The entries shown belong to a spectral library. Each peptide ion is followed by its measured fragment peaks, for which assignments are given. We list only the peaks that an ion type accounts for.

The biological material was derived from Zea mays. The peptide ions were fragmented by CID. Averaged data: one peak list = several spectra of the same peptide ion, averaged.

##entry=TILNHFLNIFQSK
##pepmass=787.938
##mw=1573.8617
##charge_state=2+
#mass	INTENSITY	Ion
234.144	16	y(2)
328.215	30	b(3)
344.183	27	y(3)-H2O
345.172	15	y(3)-NH3
362.194	22	y(3)
509.266	55	y(4)
533.794	22	b(9)++
551.321	32	a(5)
579.314	50	b(5)
622.350	24	y(5)
624.323	49	y(10)++
671.864	23	y(11)-H2O++
672.343	15	y(11)-NH3++
680.863	69	y(11)++
681.365	84	y(11)++ M+1
698.394	23	a(6)
699.386	17	a(6) M+1
726.382	35	b(6)
736.389	57	y(6)
778.921	16	parent-H2O++
779.416	79	parent-NH3++
779.915	100	parent-NH3++ M+1
839.467	32	b(7)
849.476	67	y(7)
953.512	30	b(8)
996.542	81	y(8)
1066.589	57	b(9)
1133.607	24	y(9)
1134.604	25	y(9) M+1
1213.666	16	b(10)
1247.646	26	y(10)
1360.718	20	y(11)
Match confidence: confident

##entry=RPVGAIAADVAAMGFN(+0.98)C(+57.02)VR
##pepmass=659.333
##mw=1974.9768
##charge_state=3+
#mass	INTENSITY	Ion
258.109	5	int AAD
320.118	8	int GFN(+0.98)
426.235	23	b(9)++
434.209	19	y(3)
442.690	9	y(7)++
475.767	21	b(10)++
481.278	10	b(5)
511.287	20	b(11)++
546.813	6	b(12)++
549.235	11	y(4)
594.362	22	b(6)
637.413	4	a(7)
665.401	18	b(7)
696.304	27	y(5)
736.435	7	b(8)
753.322	74	y(6)
834.436	5	b(9)-NH3
851.462	100	b(9)
884.364	31	y(7)
950.525	14	b(10)
955.398	16	y(8)
993.571	6	a(11)
1021.567	10	b(11)
1022.570	11	b(11) M+1
1026.433	14	y(9)
1027.450	5	y(9) M+1
1064.612	4	a(12)
1092.604	13	b(12)
Match confidence: confident